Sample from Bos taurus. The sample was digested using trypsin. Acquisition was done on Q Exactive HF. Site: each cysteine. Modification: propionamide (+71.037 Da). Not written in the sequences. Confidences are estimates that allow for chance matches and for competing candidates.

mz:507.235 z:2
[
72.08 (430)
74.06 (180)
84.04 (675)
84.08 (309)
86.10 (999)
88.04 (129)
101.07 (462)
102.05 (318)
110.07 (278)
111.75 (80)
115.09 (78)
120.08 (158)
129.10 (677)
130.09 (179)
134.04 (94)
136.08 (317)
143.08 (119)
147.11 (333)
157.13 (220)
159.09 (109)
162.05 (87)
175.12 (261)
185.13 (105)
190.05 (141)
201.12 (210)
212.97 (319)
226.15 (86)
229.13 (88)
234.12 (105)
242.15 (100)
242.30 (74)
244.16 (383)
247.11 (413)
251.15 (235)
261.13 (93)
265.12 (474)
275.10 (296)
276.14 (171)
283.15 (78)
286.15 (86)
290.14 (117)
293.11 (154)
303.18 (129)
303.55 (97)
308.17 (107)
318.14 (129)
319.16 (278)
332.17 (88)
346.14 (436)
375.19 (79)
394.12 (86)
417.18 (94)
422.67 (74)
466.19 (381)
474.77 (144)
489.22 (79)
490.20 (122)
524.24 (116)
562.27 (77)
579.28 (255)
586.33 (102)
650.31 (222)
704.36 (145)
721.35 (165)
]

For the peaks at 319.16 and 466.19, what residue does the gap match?
Spacing 147.03 -> methionine (M) with oxidation, residue mass 147.04.

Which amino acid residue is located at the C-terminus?
Aspartate, written D.

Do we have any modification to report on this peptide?
Affirmative: oxidation on M6.

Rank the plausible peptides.
EYAAIM[Oxidation]KGD
Assignment confidence: confident
Other possibilities: n/a

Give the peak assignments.
134.04 is y(1), 319.16 is y(3), 466.19 is y(4), 579.28 is y(5), 290.14 is y(5)++, 650.31 is y(6), 721.35 is y(7), 293.11 is b(2), 275.10 is b(2)-H2O, 346.14 is b(3)-H2O, 417.18 is b(4)-H2O, 102.05 is a(1), 265.12 is a(2), 84.04 is immonium E-H2O, 84.08 is immonium K-NH3, 86.10 is immonium L/I, 88.04 is immonium D, 136.08 is immonium Y